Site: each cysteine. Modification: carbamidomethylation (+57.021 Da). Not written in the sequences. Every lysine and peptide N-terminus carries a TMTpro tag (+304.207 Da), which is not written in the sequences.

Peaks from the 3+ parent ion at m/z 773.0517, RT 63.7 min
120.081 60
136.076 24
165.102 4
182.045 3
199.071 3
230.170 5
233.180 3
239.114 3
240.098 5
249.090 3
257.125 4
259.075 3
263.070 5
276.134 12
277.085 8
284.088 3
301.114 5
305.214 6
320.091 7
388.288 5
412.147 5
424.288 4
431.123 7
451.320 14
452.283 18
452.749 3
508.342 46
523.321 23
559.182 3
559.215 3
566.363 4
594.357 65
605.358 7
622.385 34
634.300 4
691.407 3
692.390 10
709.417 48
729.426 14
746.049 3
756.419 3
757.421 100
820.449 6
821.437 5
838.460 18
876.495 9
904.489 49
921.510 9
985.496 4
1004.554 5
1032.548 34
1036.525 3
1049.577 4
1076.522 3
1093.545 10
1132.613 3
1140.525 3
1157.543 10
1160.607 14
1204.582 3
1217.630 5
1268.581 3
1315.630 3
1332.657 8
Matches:
1) FAAYFQQGDM[+15.9949]ESNGK (very high)
Precursor mass error: -0.4 ppm
Matched intensity: 90%
Bond coverage: 14 of 14
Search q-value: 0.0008
Source protein: Glucose-6-phosphate isomerase (Gpi, P06745)
Species: Mus musculus
Assigned peaks: 120.081 imm F, 136.076 imm Y, 249.090 int. M[+15.9949]E-CO, 257.125 int. QQ, 259.075 int. M[+15.9949]E-H2O, 263.070 int. DM[+15.9949], 276.134 int. FQ, 277.085 int. M[+15.9949]E, 301.114 int. QGD, 305.214 intact tag, 320.091 int. GDM[+15.9949], 424.288 a1+, 451.320 y1+, 452.283 b1+, 508.342 y2+, 523.321 b2+, 566.363 a3+, 594.357 b3+, 605.358 y3-NH3+, 622.385 y3+, 634.300 y9-H2O++, 691.407 y4-H2O+, 692.390 y4-NH3+, 709.417 y4+, 729.426 a4+, 757.421 b4+, 820.449 y5-H2O+, 821.437 y5-NH3+, 838.460 y5+, 876.495 a5+, 904.489 b5+, 985.496 y6+, 1004.554 a6+, 1032.548 b6+, 1036.525 y7-CH4SO+, 1093.545 y8-CH4SO+, 1132.613 a7+, 1140.525 y8-NH3+, 1157.543 y8+, 1160.607 b7+, 1217.630 b8+, 1268.581 y9-NH3+, 1315.630 b9-NH3+, 1332.657 b9+

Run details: In terms of species, the sample is from Mus musculus. The sample: extract: streptavidin-enriched biotinylated proteins; fraction: fraction 8. Enzymatic digestion was performed using trypsin. Fragmentation used: HCD.